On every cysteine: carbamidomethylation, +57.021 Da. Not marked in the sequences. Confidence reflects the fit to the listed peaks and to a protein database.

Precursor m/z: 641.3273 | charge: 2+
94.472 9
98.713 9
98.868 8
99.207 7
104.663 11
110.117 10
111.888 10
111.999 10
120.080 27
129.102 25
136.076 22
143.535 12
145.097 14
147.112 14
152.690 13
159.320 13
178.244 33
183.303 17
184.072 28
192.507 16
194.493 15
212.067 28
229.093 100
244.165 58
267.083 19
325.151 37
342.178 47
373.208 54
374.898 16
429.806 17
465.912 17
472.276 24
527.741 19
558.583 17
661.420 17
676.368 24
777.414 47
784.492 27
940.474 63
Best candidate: not identified
Neutral mass: 1280.640 Da

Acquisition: The sample was prepared from Prevotella intermedia ATCC 25611 = DSM 20706. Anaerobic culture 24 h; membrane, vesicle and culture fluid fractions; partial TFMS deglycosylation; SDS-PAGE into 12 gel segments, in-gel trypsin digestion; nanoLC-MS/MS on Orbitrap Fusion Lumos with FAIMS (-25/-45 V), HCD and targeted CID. Sample conditions: strain: ATCC 25611; medium: brain-heart infusion and tryptic soy broth with hemin, vitamin K and cysteine; time: 24 h growth. Digestion of the proteins employed trypsin. The spectra were recorded on Orbitrap Fusion Lumos.